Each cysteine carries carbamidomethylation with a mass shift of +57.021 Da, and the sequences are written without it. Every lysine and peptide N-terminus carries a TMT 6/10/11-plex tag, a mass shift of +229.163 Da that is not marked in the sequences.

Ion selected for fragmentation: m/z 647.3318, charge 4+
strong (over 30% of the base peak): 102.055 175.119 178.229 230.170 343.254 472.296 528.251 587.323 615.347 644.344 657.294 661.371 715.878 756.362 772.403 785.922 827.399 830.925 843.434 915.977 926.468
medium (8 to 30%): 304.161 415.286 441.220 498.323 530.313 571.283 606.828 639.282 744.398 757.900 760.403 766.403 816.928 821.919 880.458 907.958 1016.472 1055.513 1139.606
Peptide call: LEDGQEN(+0.98)GKTEVAVESHER
Posterior probability: 0.99
PTMs: deamidation on N7 | Calculated mass: 2585.2975 Da | Precursor mass error: +0.2 ppm | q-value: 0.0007 | Observed mass: 2585.298 Da | Residues whose order the peaks leave open: G8-K9
Matched peaks: 102.055 -> imm. E; 175.119 -> y1; 230.170 -> intact tag; 304.161 -> y2; 343.254 -> b1; 415.286 -> int. GK; 441.220 -> y3; 472.296 -> b2; 528.251 -> y4; 530.313 -> int. N(+0.98)GK; 587.323 -> b3; 639.282 -> y5-H2O; 644.344 -> b4; 657.294 -> y5; 715.878 -> b9²⁺; 756.362 -> y6; 766.403 -> b10²⁺; 772.403 -> b5; 785.922 -> y12²⁺; 821.919 -> b11-H2O²⁺; 827.399 -> y7; 830.925 -> b11²⁺; 843.434 -> y13²⁺; 880.458 -> b12²⁺; 907.958 -> y14²⁺; 915.977 -> b13²⁺; 926.468 -> y8; 1016.472 -> b7; 1055.513 -> y9

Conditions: Sample organism: Rattus norvegicus. The peptides come from proteins digested with trypsin. Acquisition details: instrument Q Exactive, fragmentation HCD.